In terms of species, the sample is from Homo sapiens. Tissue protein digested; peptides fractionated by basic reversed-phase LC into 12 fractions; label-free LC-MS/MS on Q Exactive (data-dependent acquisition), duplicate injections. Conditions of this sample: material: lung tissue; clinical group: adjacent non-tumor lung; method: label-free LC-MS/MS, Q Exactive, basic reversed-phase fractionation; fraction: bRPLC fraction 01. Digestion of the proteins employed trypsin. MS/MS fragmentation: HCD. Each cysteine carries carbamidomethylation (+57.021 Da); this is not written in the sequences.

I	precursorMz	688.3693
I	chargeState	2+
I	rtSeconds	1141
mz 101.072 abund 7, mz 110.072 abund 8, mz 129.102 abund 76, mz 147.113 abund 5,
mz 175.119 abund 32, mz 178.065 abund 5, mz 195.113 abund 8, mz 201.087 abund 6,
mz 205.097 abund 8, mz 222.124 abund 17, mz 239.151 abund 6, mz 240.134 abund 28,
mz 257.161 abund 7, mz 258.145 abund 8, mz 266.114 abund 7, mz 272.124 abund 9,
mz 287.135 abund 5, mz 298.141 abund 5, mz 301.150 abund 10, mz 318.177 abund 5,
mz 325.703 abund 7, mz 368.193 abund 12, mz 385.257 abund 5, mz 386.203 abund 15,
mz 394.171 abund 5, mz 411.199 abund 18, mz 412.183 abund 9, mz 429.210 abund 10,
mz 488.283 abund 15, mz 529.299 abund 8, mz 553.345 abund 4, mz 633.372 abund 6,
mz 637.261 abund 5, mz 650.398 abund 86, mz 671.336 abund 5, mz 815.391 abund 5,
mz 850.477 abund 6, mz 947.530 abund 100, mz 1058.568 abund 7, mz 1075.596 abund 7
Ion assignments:
y9 947.530
y6 650.398
y1 175.119
b3-H2O 411.199
b2 301.150
b3 429.210
b3-NH3 412.183
int PP 195.113
y6 2+ 325.703
y10-NH3 1058.568
immonium Q 101.072
int KQ 257.161
y10 1075.596
int AE 201.087
y6-NH3 633.372
y8 850.477
y3 385.257
int PAE 298.141
y5 553.345
Proposed peptide: (carb)-EKQPAEPPAPLR, 0.99
Mods: carbamylation on the N-terminus
Molecular formula: C60H98N18O19
Calculated monoisotopic mass: 1374.7256 Da
Error: -1.1 ppm
Share of listed intensity explained: 57%
Bonds covered: 7 of 11
Protein's organism: Homo sapiens
Precursor neutral mass: 1374.724 Da
Order taken from the database: E1-K2, A5-E6, P8-A9, P10-L11